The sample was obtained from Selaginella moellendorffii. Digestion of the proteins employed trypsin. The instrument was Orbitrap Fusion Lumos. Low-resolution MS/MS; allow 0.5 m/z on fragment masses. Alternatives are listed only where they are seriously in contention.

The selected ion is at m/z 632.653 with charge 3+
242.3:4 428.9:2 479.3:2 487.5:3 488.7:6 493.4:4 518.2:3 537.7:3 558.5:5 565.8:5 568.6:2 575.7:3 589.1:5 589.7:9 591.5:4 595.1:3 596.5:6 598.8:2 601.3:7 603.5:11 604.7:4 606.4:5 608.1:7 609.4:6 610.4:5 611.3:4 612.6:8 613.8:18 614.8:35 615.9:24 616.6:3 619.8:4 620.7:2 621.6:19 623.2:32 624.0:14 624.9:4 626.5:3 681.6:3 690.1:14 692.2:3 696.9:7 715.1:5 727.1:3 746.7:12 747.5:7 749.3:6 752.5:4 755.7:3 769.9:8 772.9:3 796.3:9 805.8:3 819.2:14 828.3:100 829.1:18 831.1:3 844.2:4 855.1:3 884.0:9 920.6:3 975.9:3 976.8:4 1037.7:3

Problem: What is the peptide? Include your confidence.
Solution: IQYLTGHYTNM[Oxidation]AQAIR (confidence 0.99)

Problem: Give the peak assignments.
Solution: 828.3 = y14^2 | 690.1 = y12^2 | 819.2 = y7 or y14-H2O^2 | 746.7 = y13^2 | 558.5 = y5 | 518.2 = b4

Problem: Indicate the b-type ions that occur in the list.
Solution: b4.

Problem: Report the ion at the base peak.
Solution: The identity of the m/z 828.3 peak is y14^2: the last 14 residues (YLTGHYTNMAQAIR), charge 2+.